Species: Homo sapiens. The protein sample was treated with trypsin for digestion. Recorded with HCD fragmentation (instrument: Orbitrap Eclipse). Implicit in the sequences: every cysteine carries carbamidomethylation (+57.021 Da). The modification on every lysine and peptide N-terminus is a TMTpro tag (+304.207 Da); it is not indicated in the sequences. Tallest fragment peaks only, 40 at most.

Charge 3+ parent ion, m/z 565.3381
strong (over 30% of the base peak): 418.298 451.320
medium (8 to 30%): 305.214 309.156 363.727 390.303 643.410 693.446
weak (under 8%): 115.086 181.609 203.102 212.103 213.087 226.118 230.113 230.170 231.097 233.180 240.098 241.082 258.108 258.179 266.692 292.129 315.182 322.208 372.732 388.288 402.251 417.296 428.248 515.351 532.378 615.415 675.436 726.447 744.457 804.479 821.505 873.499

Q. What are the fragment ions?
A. 418.298 b1, 451.320 y1, 643.410 b3, 390.303 a1, 305.214 cleaved tag, 693.446 y3, 226.118 int(PQ), 240.098 int(EQ-H2O), 873.499 b5, 258.108 int(EQ), 821.505 y4, 744.457 b4, 804.479 y4-NH3, 726.447 b4-H2O, 402.251 y4-H2O++, 231.097 int(TE), 230.113 int(QT), 615.415 a3, 203.102 int(TE-CO), 212.103 int(QT-H2O), 213.087 int(TE-H2O), 675.436 y3-H2O, 515.351 b2

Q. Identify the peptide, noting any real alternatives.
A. LPQTEQELK (prob. 99%)

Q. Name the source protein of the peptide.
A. Structural maintenance of chromosomes protein 4 (SMC4, Q9NTJ3), residues 548 to 556.

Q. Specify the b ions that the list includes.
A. b1, b2, b3, b4 and b5.